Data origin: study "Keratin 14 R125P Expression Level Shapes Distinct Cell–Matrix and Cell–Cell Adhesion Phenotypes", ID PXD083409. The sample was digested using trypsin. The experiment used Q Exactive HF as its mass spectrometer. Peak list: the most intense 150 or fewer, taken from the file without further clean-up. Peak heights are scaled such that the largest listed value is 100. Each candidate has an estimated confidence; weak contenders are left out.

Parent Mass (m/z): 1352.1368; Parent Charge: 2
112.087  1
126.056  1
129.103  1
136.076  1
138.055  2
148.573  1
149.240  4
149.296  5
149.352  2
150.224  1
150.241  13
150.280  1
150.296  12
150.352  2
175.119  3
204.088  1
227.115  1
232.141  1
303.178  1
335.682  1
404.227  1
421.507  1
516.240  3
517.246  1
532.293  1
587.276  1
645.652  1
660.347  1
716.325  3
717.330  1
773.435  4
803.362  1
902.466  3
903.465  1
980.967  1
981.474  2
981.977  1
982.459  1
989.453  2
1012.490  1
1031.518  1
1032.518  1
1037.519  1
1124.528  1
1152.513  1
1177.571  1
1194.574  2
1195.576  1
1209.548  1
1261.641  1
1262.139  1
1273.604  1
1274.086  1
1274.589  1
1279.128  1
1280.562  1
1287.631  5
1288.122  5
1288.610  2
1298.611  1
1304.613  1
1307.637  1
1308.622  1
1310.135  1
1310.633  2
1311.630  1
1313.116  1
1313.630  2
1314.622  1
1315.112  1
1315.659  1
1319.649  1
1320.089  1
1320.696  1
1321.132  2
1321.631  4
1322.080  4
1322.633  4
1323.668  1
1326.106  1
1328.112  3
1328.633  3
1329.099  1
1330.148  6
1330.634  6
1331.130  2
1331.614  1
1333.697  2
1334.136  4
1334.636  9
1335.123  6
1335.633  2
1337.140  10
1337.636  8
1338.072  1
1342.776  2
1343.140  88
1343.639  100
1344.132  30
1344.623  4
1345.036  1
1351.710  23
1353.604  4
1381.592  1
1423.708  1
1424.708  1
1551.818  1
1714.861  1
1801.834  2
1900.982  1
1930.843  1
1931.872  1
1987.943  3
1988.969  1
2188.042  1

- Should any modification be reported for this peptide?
  Yes. To report: acetylation on the N-terminus.

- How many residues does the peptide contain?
  Residue count: 22.

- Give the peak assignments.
  175.119 y1 +R; 232.141 y2 +G; 303.178 y3 +A; 404.227 y4 +T; 532.293 y5 +Q; 660.347 y6 +Q; 773.435 y7 +L; 902.466 y8 +E; 1031.518 y9 +E; 1194.574 y10 +Y; 1423.708 y12 +TK; 1714.861 y14 +YQ; 1987.943 y16 +SW; 2188.042 y18 +AE; 1209.548 y20++ +TE; 1287.631 y21++ +R; 516.240 b4; 587.276 b5 +A; 716.325 b6 +E; 803.362 b7 +S; 989.453 b8 +W; 1152.513 b9 +Y; 1280.562 b10 +Q; 1381.592 b11 +T; 1801.834 b14 +KYE; 1930.843 b15 +E; 1177.571 y10-NH3; 1279.128 y21-NH3++; 1343.140 parent-H2O++; 112.087 Imm-R-NH3; 136.076 Imm-Y; 517.246 b4 iso1; 717.330 b6 iso1; 903.465 y8 iso1; 1032.518 y9 iso1; 1195.576 y10 iso1; 1288.122 y21++ iso1; 1343.639 parent-H2O++ iso1; 1344.132 parent-H2O++ iso2; 1344.623 parent-H2O++ iso3; 1424.708 y12 iso1

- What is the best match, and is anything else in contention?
  [Acetyl]-SRTEAESWYQTKYEELQQTAGR (85%)